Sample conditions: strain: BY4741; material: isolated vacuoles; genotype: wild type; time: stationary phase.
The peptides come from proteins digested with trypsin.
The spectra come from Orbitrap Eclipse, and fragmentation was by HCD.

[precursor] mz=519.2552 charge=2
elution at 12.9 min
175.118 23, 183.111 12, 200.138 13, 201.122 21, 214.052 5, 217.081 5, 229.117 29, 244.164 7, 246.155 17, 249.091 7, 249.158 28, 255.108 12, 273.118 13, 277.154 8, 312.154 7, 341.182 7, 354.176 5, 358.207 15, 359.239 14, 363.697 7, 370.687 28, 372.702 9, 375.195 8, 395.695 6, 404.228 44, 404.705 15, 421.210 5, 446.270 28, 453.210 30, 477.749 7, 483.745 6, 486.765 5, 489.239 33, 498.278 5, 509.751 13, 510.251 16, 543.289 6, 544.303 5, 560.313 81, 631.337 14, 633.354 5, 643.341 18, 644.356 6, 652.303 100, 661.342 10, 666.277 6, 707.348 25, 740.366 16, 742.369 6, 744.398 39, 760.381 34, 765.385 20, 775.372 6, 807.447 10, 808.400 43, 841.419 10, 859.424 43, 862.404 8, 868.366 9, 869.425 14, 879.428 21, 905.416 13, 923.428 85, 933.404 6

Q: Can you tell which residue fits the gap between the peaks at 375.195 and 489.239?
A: The spacing comes out at 114.044. That corresponds to asparagine (N), residue mass 114.043.

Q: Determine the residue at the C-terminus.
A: Residue: arginine (R).

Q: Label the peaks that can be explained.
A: {"y1": 175.118, "b3-H2O": 255.108, "b3": 273.118, "y3": 375.195, "y4": 489.239, "p-H2O 2+": 510.251, "y5": 652.303, "y6": 765.385, "y7-NH3": 862.404, "y7": 879.428}

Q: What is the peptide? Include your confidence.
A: GTNIYNAER 0.99

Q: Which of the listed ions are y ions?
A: y1, y3, y4, y5, y6 and y7.

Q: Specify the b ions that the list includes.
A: b3.

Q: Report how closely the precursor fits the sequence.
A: Calculated m/z: 519.2542; error: +2.0 ppm.